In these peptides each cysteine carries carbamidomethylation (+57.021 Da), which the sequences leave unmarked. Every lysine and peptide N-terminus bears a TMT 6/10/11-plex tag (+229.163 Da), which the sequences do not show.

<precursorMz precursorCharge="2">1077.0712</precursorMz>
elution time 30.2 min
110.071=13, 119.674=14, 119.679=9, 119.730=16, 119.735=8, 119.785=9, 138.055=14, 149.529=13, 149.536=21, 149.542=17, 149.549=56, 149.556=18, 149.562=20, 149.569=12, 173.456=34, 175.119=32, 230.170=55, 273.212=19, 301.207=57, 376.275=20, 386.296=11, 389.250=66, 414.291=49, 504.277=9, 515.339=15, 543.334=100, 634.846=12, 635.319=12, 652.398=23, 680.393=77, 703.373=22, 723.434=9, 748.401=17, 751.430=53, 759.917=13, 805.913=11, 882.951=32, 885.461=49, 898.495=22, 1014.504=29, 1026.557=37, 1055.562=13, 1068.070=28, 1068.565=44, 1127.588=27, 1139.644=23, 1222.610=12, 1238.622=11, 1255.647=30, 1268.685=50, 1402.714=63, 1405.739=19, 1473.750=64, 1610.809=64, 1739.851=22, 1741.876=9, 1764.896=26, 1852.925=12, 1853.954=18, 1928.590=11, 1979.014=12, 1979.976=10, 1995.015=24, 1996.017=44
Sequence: ALEHAFQLEHIMDLTR - high
Modified residues: only the fixed ones; Molecular formula: C93[13C]4H154N25[15N]O27S; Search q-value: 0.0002; Species: Homo sapiens; Observed mass: 2152.128 Da; Stretches of unproven order: L14-T15
Marked peaks:
110.071=13 imm. H, 119.674=14 ?, 119.679=9 ?, 119.730=16 ?, 119.735=8 ?, 119.785=9 ?, 138.055=14 ?, 149.529=13 ?, 149.536=21 ?, 149.542=17 ?, 149.549=56 ?, 149.556=18 ?, 149.562=20 ?, 149.569=12 ?, 173.456=34 ?, 175.119=32 y1, 230.170=55 tag ion, 273.212=19 a1, 301.207=57 b1, 376.275=20 ?, 386.296=11 a2, 389.250=66 y3, 414.291=49 b2, 504.277=9 y4, 515.339=15 a3, 543.334=100 b3, 634.846=12 b9^2, 635.319=12 y5, 652.398=23 a4, 680.393=77 b4, 703.373=22 b10^2, 723.434=9 a5, 748.401=17 y6, 751.430=53 b5, 759.917=13 b11^2, 805.913=11 y13^2, 882.951=32 b13^2, 885.461=49 y7, 898.495=22 b6, 1014.504=29 y8, 1026.557=37 b7, 1055.562=13 ?, 1068.070=28 prec-H2O^2, 1068.565=44 prec-NH3^2, 1127.588=27 y9, 1139.644=23 b8, 1222.610=12 ?, 1238.622=11 y10-NH3, 1255.647=30 y10, 1268.685=50 b9, 1402.714=63 y11, 1405.739=19 b10, 1473.750=64 y12, 1610.809=64 y13, 1739.851=22 y14, 1741.876=9 ?, 1764.896=26 b13, 1852.925=12 y15, 1853.954=18 ?, 1928.590=11 ?, 1979.014=12 b15, 1979.976=10 ?, 1995.015=24 ?, 1996.017=44 ?

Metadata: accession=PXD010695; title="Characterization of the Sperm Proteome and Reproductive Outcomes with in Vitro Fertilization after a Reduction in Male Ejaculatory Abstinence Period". Origin (species): Homo sapiens. The sample: material: sperm from semen; clinical group: normal. Enzymatic digestion was performed using trypsin. Fragmentation by HCD; spectra measured on Orbitrap Fusion.